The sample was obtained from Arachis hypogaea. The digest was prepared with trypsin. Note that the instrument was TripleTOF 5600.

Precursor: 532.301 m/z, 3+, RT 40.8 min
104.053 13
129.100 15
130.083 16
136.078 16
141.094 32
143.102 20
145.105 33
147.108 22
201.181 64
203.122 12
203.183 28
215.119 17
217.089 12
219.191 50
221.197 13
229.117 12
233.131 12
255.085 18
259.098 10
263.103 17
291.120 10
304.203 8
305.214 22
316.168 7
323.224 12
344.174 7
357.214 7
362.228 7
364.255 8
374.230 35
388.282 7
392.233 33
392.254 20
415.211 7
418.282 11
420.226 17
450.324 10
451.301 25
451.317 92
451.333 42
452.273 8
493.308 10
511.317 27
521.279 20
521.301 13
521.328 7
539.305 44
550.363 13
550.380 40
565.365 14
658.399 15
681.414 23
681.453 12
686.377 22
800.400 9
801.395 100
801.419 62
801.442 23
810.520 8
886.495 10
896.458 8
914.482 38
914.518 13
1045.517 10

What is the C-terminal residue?
It is lysine (K).

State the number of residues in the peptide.
Length: 8 residues.

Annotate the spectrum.
y(1)+ 451.32 | y(2)+ 550.38 | y(3)+ 681.41 | b(1)+ 392.25 | b(2)+ 539.31 | b(3)+ 686.38 | b(4)+ 801.42 | b(5)+ 914.48 | b(6)+ 1045.52 | b(2)-H2O+ 521.30 | b(5)-H2O+ 896.46 | a(1)+ 364.26 | a(2)+ 511.32 | a(3)+ 658.40 | a(5)+ 886.50 | Imm-M 104.05 | whole tag 305.21

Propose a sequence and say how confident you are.
[iTRAQ8plex]-SFFDLMVK[iTRAQ8plex]
ID confidence: near certain
Other candidates: none

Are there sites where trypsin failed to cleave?
None.

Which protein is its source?
Pentatricopeptide repeat-containing protein (Ahy_A08g038007, A0A445BSL7), residues 482 to 489; the same sequence is also encoded elsewhere (other genes: 1).

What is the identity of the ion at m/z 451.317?
m/z 451.317 is due to y(1)+, that is, the last residue (K), charge 1+.